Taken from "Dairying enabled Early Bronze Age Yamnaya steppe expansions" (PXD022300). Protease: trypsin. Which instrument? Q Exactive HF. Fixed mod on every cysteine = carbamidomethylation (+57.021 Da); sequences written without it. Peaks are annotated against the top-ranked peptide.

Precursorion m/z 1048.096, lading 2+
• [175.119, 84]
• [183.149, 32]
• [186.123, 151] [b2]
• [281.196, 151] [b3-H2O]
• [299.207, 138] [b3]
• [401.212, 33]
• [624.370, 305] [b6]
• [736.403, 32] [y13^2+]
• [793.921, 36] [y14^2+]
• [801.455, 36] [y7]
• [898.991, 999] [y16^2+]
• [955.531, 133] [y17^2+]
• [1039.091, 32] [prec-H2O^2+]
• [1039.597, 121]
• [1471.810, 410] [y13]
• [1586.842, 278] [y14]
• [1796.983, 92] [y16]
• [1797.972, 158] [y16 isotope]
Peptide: GKLPIN(+0.98)SEVEILGIREAQK
Reliability: 0.90
Other possibilities: n/a
Elemental formula: C92H159N25O30
Calculated monoisotopic mass: 2094.1685 Da
Intensity explained: 92%
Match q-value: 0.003
Neutral mass: 2094.177 Da
Order taken from the database: G1-K2, P4-I5, S7-L12, G13-K19